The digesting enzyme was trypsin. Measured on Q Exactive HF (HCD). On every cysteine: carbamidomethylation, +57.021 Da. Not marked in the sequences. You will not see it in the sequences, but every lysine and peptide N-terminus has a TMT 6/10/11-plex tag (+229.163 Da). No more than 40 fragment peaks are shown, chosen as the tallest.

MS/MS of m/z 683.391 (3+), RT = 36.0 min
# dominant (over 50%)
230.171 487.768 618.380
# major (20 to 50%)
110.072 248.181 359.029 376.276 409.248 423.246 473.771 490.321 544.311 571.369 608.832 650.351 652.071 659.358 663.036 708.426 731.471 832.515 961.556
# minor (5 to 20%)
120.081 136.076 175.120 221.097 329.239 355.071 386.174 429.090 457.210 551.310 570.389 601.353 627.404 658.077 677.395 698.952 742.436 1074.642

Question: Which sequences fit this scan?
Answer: LHIDHEIETLQNK
Chance of being right: 0.99
Competing matches: nothing close

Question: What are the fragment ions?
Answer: H immonium = 110.072; cleaved tag = 230.171; y1 = 376.276; b5++ = 423.246; b6++ = 487.768; y2 = 490.321; b7++ = 544.311; y3-NH3 = 601.353; b8++ = 608.832; y3 = 618.380; b9-H2O++ = 650.351; b9++ = 659.358; precursor-H2O+++ = 677.395; b4 = 708.426; y4 = 731.471; y5 = 832.515; y6 = 961.556; y7 = 1074.642

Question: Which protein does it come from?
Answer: Extracellular sulfatase (Sulf2, A0A8I6A3G4), residues 751 to 763.